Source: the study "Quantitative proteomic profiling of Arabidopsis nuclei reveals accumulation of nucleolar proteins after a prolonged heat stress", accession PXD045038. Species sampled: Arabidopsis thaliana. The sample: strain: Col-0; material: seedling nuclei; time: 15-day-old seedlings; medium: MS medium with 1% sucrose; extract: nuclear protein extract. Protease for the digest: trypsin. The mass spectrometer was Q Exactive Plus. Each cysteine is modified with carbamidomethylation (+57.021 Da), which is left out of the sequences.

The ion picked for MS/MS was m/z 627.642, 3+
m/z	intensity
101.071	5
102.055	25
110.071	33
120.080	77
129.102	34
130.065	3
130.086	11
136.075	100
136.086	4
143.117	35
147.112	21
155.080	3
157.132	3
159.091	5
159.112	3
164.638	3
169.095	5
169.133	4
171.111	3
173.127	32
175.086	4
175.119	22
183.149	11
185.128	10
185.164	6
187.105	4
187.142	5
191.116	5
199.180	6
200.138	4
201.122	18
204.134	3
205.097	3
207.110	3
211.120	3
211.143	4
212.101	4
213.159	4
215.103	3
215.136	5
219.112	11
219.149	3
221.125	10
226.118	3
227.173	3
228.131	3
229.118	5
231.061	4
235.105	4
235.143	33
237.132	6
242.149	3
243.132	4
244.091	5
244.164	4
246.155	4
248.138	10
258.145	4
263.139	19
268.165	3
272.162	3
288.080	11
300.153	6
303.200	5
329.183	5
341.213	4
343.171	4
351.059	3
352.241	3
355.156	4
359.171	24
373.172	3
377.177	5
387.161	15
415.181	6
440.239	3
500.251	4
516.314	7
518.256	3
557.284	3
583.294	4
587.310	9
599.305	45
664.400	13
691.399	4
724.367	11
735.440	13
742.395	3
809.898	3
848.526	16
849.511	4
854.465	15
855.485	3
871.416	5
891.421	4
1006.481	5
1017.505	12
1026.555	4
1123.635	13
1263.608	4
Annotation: imm(Y) = 136.075; imm(F) = 120.080; a2 = 235.143; imm(H) = 110.071; y1 = 175.119; b2 = 263.139; y6 = 724.367; y5 = 587.310; y7 = 871.416; int(ADG) = 244.091; y15^2 = 891.421; y2 = 246.155; y14^2 = 809.898; y4 = 440.239
Rank 1: VYADGIYDLFHFGHAR
Match probability: 99%
Modifications: none | Elemental formula: C89H121N23O23 | Theoretical neutral mass: 1879.9006 Da | Share of listed intensity explained: 33% | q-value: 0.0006 | Order not shown by the fragments: A3-L9, G13-H14